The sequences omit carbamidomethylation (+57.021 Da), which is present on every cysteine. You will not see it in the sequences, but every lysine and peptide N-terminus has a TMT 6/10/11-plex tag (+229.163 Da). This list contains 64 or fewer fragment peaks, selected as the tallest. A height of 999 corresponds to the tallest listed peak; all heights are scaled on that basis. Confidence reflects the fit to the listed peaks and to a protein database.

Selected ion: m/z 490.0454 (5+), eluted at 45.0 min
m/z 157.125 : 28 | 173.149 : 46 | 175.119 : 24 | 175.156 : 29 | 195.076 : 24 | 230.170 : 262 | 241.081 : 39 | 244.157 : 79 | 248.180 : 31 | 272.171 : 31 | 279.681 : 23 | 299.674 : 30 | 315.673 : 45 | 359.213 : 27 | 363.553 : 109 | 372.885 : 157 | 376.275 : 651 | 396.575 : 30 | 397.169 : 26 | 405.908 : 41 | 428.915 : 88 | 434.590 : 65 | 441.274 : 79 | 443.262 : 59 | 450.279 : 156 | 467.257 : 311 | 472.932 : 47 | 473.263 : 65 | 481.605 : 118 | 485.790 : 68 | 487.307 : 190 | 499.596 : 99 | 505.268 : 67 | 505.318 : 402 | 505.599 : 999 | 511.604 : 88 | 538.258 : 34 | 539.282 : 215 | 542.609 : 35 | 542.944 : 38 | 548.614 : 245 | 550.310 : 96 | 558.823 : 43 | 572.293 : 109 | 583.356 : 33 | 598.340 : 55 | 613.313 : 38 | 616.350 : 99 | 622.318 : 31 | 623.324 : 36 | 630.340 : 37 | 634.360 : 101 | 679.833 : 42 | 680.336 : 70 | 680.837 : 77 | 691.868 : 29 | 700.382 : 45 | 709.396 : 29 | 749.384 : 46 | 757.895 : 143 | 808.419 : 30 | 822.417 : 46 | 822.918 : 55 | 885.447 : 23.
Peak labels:
376.275	y1 +K
505.318	y2 +E
634.360	y3 +E
359.213	b1 +E
630.340	b3 +RD
315.673	b3^2
558.823	b5^2 +KE
372.885	b5^3
405.908	b6^3 +V
538.258	b9^3 +S(+79.97)DD
487.307	y2-H2O
244.157	y2-H2O^2
616.350	y3-H2O
613.313	b3-NH3
485.790	b4-NH3^2
550.310	b5-NH3^2
700.382	b8-H3PO4^2
757.895	b9-H3PO4^2
822.417	b10-H3PO4^2
230.170	tag ion
822.918	b10-H3PO4^2 isotope
Call: ERDKEVS(+79.97)DDEAEEK
Confidence: 99%
Monoisotopic mass: 2445.1881 Da; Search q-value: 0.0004; Source protein: Heat shock protein HSP 90-alpha (HSP90AA1, P07900); Protein positions: 225-238

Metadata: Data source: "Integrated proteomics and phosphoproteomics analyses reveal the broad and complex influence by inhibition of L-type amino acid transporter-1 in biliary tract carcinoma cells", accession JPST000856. Organism of origin: Homo sapiens. The sample: strain: KKU-055; material: biliary tract cancer cells; extract: IMAC phosphopeptide enrichment. Proteins were proteolysed with trypsin. Instrument used: Q Exactive.